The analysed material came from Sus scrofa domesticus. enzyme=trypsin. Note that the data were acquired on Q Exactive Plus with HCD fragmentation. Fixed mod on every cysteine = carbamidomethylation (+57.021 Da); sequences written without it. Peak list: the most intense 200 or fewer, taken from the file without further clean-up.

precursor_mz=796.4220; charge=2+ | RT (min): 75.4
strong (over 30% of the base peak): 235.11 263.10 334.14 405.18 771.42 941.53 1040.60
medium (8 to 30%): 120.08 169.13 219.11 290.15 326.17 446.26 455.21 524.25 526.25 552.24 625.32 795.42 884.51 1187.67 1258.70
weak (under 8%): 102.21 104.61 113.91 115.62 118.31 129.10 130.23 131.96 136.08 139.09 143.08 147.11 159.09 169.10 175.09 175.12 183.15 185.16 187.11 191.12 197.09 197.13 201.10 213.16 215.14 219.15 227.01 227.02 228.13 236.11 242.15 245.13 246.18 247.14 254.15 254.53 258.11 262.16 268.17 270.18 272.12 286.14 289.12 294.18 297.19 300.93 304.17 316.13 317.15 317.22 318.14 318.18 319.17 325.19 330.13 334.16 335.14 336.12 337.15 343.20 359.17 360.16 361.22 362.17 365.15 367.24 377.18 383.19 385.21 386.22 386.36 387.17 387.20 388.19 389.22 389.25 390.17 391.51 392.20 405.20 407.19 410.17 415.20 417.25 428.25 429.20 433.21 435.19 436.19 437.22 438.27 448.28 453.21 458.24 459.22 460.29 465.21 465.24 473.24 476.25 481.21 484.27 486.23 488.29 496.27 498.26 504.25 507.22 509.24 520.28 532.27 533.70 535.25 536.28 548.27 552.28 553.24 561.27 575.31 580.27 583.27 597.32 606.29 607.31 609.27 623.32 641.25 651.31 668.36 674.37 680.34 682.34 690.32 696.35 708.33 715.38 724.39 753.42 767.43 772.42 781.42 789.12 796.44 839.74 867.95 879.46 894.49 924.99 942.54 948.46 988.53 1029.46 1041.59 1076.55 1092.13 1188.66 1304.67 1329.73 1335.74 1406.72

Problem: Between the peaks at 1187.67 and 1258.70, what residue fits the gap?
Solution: The residue matching the gap of 71.03 is alanine (A), residue mass 71.04.

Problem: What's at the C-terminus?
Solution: The residue is lysine (K).

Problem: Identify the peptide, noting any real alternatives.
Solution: DFAAFVGLPVEEAVK
Reliability: near certain
Close rivals: none

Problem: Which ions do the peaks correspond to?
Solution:
ion	m/z
imm(F)	120.08
y1-18	129.10
int. AA	143.08
y1	147.11
int. PV-28	169.13
int. FA-28	191.12
int. PV	197.13
int. FA	219.11
int. FV-28	219.15
a2	235.11
a2 isotope	236.11
y2	246.18
int. FV	247.14
b2	263.10
int. GLP	268.17
int. VGL	270.18
int. FAA	290.15
int. FVG	304.17
b3-18	316.13
y3	317.22
int. AFV	318.18
int. PVE	326.17
int. EEA	330.13
b3	334.14
b3 isotope	335.14
int. VGLP	367.24
a4	377.18
b4-18	387.17
int. AAFV	389.22
b4	405.18
int. FVGL	417.25
y4-18	428.25
int. VEEA	429.20
int. FAAF	437.22
y4	446.26
int. PVEE	455.21
a5	524.25
int. PVEEA	526.25
b5	552.24
y5	575.31
a6	623.32
int. PVEEAV	625.32
b6	651.31
y6	674.37
a7	680.34
b7-18	690.32
b7	708.33
y7-18	753.42
y7	771.42
y7 isotope	772.42
y8	884.51
y9	941.53
y9 isotope	942.54
y10	1040.60
y10 isotope	1041.59
y11	1187.67
y11 isotope	1188.66
y12	1258.70

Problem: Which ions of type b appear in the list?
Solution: b2, b3, b4, b5, b6 and b7.

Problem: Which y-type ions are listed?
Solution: y1, y2, y3, y4, y5, y6, y7, y8, y9, y10, y11 and y12.